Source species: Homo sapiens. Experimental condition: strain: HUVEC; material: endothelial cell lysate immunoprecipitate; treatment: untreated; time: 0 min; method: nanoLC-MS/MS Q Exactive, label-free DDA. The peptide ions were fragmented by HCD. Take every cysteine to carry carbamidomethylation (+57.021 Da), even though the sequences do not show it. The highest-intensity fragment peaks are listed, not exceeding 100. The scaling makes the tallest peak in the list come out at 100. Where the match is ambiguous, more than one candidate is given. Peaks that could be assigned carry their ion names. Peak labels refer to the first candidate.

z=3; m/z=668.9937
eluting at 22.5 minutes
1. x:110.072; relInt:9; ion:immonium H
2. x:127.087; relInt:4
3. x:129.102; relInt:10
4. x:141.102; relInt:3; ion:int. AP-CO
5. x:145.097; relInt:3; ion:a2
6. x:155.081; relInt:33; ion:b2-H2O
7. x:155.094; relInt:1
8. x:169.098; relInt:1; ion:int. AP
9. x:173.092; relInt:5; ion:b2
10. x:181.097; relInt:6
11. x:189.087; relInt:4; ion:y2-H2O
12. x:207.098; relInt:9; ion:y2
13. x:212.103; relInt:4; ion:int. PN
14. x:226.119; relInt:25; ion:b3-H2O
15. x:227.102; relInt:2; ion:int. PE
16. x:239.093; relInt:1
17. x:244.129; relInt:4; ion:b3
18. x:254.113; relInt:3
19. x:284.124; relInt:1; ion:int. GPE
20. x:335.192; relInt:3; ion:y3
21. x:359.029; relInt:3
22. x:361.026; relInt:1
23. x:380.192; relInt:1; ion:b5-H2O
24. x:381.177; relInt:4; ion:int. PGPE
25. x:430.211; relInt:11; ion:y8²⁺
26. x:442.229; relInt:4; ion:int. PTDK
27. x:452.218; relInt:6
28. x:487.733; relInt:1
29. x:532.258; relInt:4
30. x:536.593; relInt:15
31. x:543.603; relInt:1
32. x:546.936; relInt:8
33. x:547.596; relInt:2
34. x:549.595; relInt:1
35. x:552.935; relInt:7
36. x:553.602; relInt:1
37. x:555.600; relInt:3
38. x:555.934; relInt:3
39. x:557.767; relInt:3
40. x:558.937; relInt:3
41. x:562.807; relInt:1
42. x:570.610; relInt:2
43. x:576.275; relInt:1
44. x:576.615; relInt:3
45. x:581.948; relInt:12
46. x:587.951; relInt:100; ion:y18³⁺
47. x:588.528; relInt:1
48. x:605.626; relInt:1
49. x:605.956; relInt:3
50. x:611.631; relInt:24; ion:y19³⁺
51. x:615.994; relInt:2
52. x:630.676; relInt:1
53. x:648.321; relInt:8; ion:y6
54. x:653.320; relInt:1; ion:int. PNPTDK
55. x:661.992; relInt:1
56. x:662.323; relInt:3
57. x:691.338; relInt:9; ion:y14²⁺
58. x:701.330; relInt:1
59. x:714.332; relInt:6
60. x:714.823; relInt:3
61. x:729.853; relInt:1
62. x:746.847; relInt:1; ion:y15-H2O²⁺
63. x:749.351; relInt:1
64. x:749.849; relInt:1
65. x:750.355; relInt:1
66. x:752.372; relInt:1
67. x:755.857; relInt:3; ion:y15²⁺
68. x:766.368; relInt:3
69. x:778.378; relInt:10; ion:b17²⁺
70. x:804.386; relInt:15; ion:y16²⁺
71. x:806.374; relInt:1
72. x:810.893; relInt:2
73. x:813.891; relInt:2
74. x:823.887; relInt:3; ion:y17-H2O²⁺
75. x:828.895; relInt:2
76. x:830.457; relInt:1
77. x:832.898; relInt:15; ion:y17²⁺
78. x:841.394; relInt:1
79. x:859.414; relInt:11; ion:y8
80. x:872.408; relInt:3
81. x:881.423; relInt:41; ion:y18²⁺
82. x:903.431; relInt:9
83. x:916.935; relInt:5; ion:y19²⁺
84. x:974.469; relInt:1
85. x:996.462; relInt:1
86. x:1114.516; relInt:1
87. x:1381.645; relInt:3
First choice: ATAPGPEGGGTLHPNPTDKTS
How sure: 0.99
Molecular formula: C84H133N25O32
Monoisotopic mass: 2003.9548 Da
Explained intensity: 69%
Organism: Homo sapiens
Order not fixed by the main ion series: A1-T2, G8-H13, P14-N15, P16-T17, T20-S21